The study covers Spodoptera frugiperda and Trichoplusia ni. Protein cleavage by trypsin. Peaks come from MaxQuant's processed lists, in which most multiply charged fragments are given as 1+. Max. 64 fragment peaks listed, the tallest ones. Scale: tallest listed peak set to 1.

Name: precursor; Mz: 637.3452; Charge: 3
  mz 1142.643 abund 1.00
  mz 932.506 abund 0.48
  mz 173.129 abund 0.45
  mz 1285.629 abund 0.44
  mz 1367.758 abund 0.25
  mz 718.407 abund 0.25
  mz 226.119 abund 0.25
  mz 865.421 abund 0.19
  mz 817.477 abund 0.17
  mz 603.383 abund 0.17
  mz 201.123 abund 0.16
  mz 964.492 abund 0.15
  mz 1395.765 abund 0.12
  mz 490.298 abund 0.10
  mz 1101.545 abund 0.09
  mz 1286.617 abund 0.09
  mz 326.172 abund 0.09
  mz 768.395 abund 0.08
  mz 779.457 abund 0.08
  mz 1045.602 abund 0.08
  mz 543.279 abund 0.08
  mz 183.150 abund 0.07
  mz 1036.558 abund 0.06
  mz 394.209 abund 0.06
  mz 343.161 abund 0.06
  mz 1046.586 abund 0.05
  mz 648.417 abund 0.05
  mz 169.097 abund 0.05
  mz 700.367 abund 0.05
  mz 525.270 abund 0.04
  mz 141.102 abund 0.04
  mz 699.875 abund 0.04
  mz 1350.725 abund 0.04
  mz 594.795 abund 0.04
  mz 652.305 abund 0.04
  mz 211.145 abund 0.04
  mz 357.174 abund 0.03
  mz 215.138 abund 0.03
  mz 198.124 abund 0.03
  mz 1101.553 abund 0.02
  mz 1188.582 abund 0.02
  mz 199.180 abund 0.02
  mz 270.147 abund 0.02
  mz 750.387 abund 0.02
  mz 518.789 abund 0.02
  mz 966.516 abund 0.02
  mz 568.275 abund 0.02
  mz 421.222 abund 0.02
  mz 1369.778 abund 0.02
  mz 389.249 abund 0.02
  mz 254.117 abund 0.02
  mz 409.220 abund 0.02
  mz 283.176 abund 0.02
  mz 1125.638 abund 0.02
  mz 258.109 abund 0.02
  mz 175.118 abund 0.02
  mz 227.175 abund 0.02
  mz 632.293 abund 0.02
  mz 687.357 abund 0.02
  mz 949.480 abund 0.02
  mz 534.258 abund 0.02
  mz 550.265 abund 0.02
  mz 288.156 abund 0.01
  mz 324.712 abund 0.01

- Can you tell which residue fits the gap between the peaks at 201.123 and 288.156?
  gap=87.033; residue=serine (S); residue mass=87.032

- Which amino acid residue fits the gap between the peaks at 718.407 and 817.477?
  The spacing of 99.070 matches valine (V), whose residue mass is 99.068.

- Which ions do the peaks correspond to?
  - 175.118: y1 +R
- 389.249: y3 +TL
- 490.298: y4 +T
- 603.383: y5 +L
- 718.407: y6 +D
- 817.477: y7 +V
- 932.506: y8 +D
- 1045.602: y9 +L
- 1142.643: y10 +P
- 1367.758: y12 +PQ
- 201.123: b2 +SI
- 288.156: b3 +S
- 543.279: b6 +SPA
- 768.395: b8 +PQ
- 1350.725: y12-NH3
- 270.147: b3-H2O
- 357.174: b4-H2O
- 525.270: b6-H2O
- 750.387: b8-H2O
- 173.129: a2
- 141.102: internal-PA-CO
- 169.097: internal-PA
- 183.150: internal-PL-CO
- 198.124: internal-PQ-CO
- 211.145: internal-PL
- 215.138: internal-LT
- 226.119: internal-PQ
- 326.172: internal-PLD
- 343.161: internal-SSPA
- 394.209: internal-PAPQ

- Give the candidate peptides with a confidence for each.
  SISSPAPQPLDVDLTTLR [99%]